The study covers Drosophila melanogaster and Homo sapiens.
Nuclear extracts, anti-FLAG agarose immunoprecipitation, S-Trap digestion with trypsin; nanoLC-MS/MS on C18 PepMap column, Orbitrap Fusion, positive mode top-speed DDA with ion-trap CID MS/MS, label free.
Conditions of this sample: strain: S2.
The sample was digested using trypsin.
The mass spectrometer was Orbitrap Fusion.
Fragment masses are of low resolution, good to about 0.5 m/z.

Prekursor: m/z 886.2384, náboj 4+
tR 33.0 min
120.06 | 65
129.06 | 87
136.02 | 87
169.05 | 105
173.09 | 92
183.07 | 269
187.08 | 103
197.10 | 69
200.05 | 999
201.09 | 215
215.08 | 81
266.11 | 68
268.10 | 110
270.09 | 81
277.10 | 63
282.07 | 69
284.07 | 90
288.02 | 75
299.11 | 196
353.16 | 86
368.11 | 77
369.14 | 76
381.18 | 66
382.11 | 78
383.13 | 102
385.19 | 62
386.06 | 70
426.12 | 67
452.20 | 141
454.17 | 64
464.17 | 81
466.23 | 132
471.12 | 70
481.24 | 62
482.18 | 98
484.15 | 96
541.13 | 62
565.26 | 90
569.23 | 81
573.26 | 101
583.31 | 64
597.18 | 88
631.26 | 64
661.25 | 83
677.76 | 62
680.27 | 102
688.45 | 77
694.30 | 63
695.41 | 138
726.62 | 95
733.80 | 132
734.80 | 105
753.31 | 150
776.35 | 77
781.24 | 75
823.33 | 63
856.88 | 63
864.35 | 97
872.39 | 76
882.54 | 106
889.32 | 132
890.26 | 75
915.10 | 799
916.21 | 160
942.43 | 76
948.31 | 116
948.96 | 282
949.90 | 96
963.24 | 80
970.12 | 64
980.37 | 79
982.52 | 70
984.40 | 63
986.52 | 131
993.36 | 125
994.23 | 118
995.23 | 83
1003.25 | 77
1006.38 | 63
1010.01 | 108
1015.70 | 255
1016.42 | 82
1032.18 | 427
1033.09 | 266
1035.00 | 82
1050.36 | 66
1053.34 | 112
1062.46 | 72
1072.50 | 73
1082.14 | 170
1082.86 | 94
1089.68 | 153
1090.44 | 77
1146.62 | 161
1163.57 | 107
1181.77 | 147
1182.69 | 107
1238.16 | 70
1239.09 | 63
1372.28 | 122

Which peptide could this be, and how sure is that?
AQVSLSLTPAVLALDPEEKIPTEHILDVSQVTK (99%)

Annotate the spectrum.
129.06: y1-H2O+; 183.07: b2-NH3+; 200.05: b2+; 299.11: b3+; 368.11: b4-H2O+; 386.06: b4+; 481.24: b5-H2O+; 482.18: b5-NH3+; 569.23: b6-NH3+; 661.25: y6+; 733.80: y13++; 776.35: y7+; 872.39: y8-NH3+; 882.54: y24+++; 889.32: y8+; 890.26: y8+ M+1; 915.10: y25+++; 1032.18: y18++; 1082.14: y30+++; 1089.68: y19++; 1163.57: b12-NH3+; 1181.77: y21++; 1238.16: y22++

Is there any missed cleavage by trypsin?
The count is 1, after K19.

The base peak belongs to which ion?
It is b2+ at m/z 200.05: the first 2 residues (AQ), charge 1+.

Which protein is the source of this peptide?
General transcription factor IIF subunit 2 (TfIIFbeta, P41900, Drosophila melanogaster), residues 60 to 92.

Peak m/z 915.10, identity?
The m/z 915.10 peak is y25+++, meaning the last 25 residues (PAVLALDPEEKIPTEHILDVSQVTK), charge 3+.